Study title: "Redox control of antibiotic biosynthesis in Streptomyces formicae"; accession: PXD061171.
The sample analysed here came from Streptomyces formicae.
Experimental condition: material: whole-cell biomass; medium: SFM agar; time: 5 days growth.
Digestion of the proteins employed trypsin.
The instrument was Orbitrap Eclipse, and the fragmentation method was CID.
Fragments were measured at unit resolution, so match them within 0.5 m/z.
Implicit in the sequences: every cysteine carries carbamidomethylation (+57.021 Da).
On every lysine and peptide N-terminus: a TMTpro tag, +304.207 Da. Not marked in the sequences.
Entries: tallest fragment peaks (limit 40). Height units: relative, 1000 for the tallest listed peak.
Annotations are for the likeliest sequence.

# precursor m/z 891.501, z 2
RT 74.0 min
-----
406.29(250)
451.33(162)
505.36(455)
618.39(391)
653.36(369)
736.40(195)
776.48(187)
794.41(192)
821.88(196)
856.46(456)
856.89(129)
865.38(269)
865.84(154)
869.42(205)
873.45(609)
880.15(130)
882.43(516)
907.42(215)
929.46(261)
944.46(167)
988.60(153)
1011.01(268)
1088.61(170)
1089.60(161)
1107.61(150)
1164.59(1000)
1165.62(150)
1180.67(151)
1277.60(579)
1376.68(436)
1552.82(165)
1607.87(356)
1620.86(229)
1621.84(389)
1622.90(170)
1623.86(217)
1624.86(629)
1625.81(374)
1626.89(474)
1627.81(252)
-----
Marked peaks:
y8: 794.41
y9 +L: 907.42
y11 +TV: 1107.61
y12 +G: 1164.59
y13 +I: 1277.60
y14 +V: 1376.68
b1 +T: 406.29
b2 +V: 505.36
b3 +I: 618.39
b5 +GT: 776.48
b7 +VL: 988.60
b14: 1607.87
p-18^2+: 882.43
y12 iso1: 1165.62
Candidates, best first:
1) TVIGTVLTSSSAAN[+0.9840]R	probable, 95%
Elemental formula: C69[13C]7H133N19[15N]2O27 | Calculated mass: 1780.9855 Da | Intensity explained: 42% | Backbone bonds with an ion: 8 of 14 | From protein: D-alanyl-D-alanine carboxypeptidase (KY5_4136c, A0A291QCF1) | Location: 268-282 | Taxon: Streptomyces formicae | Order not shown by the fragments: T8-N14